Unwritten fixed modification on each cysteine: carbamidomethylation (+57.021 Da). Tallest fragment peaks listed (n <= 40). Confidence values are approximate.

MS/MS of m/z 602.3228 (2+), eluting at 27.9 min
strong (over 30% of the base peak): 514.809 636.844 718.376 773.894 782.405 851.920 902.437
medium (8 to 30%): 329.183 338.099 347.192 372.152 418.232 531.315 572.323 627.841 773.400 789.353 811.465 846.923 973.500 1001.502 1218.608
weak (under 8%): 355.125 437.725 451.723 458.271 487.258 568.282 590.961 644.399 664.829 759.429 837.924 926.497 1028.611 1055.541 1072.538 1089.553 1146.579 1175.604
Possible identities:
#1 FTGRPDDLVAL 65%
#2 something else 35%
Measured neutral mass: 1202.631 Da
Ions assigned: 451.723 b8 2+; 789.353 b7; 902.437 b8; 1001.502 b9; 1072.538 b10

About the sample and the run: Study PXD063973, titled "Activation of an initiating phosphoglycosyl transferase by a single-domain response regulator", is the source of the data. Species of origin: Myxococcus xanthus DK 1622. Conditions of this sample: strain: DK1622 background; material: cells. Digestion was done with trypsin. Acquisition: HCD on Orbitrap Exploris 480.